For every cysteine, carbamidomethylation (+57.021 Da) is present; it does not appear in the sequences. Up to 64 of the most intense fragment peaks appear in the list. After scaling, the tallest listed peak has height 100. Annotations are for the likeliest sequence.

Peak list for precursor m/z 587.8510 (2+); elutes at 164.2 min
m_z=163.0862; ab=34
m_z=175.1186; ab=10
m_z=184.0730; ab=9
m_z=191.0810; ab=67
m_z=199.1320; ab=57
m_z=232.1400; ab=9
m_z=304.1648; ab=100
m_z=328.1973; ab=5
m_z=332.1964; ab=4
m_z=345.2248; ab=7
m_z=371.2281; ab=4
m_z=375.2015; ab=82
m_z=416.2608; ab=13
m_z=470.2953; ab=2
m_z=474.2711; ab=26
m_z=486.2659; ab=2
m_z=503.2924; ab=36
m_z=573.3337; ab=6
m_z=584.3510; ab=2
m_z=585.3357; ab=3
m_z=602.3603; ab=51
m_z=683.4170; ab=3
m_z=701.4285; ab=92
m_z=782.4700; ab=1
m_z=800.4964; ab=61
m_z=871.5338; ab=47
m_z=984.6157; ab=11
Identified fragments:
mz,ion
175.1186,y1 +R
232.1400,y2 +G
345.2248,y3 +L
416.2608,y4 +A
503.2924,y5 +S
602.3603,y6 +V
701.4285,y7 +V
800.4964,y8 +V
871.5338,y9 +A
984.6157,y10 +L
191.0810,b1 +(carb)-F
304.1648,b2 +L
375.2015,b3 +A
474.2711,b4 +V
573.3337,b5 +V
328.1973,y3-NH3
486.2659,y5-NH3
584.3510,y6-H2O
585.3357,y6-NH3
683.4170,y7-H2O
163.0862,a1
371.2281,int. VSAL
Proposed peptides: {"(carb)-FLAVVVSALGR": "strong"}
PTMs: carbamylation on the N-terminus | Share of listed intensity explained: 90% | Cleavages seen: 10 of 10 | Order not fixed by the main ion series: none

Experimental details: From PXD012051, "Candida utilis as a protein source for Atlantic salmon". Sampled organism(s): Salmo salar. The sample: material: blood plasma. Digest: trypsin. The data come from Q Exactive.